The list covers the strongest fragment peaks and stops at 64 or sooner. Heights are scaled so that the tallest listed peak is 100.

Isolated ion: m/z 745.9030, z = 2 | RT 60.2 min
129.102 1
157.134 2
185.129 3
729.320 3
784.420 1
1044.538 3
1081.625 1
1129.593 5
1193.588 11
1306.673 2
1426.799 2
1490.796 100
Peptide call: ALLPSVKEDKM[Oxidation]LM, more likely than not, 70% or ALLPSVKEDKMLM[Oxidation], less likely, 20%
These differ only in where the modification sits.
Source protein: Exostosin-like 2 (EXTL2, Q9UBQ6) | Observed mass: 1489.791 Da
Marked peaks, taking the likeliest candidate:
157.134 → a2
185.129 → b2
1081.625 → b10
1129.593 → y10-CH4SO
1193.588 → y10
1306.673 → y11
1490.796 → p

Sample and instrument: The sample derives from Homo sapiens. Experimental condition: run type: fraction series; strain: SK-N-MC expressing HLA-A*02:01; material: cells; health: Ewing sarcoma; treatment: untreated; extract: HLA class I peptides (bb7.2 immunoprecipitation); fraction: 6. The peptides were measured without protease digestion. Instrument | Orbitrap Fusion.